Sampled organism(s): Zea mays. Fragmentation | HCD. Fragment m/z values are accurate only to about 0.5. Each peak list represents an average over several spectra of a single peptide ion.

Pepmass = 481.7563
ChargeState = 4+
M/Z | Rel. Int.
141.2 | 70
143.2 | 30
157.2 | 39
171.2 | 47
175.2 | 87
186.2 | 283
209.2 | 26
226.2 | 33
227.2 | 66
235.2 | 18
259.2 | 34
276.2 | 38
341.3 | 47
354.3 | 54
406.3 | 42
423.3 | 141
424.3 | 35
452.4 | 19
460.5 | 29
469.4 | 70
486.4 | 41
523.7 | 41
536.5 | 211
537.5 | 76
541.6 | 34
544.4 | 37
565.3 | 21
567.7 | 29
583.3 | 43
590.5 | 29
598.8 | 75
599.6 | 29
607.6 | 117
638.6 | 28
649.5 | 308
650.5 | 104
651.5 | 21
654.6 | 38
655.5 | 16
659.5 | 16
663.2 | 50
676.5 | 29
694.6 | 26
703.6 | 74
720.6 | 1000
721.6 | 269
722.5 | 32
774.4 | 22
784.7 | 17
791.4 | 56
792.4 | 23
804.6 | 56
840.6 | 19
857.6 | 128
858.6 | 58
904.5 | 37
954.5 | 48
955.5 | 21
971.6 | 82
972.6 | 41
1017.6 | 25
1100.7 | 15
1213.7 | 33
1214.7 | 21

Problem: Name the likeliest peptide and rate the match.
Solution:
#1 LGEGKPENQNHAIIFTR, probability 99%

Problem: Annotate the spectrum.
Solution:
m/z 720.6: y12 2+ or y6
m/z 649.5: y5
m/z 536.5: y4
m/z 423.3: y3
m/z 857.6: y7
m/z 607.6: y10 2+
m/z 650.5: y5 M+1
m/z 175.2: y1
m/z 971.6: y8
m/z 537.5: y4 M+1
m/z 703.6: y6-NH3
m/z 858.6: y7 M+1
m/z 171.2: b2
m/z 406.3: y3-NH3
m/z 972.6: y8 M+1
m/z 486.4: y8 2+
m/z 157.2: y1-H2O
m/z 276.2: y2
m/z 424.3: y3 M+1
m/z 259.2: y2-NH3
m/z 1213.7: y10
m/z 143.2: a2
m/z 638.6: b12 2+
m/z 1214.7: y10 M+1

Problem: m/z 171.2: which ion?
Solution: The ion observed at m/z 171.2 is b2. It represents the first 2 residues (LG), charge 1+.

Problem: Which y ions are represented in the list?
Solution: y1, y2, y3, y4, y5, y7, y8 and y10.

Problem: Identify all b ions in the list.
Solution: b2 and b12.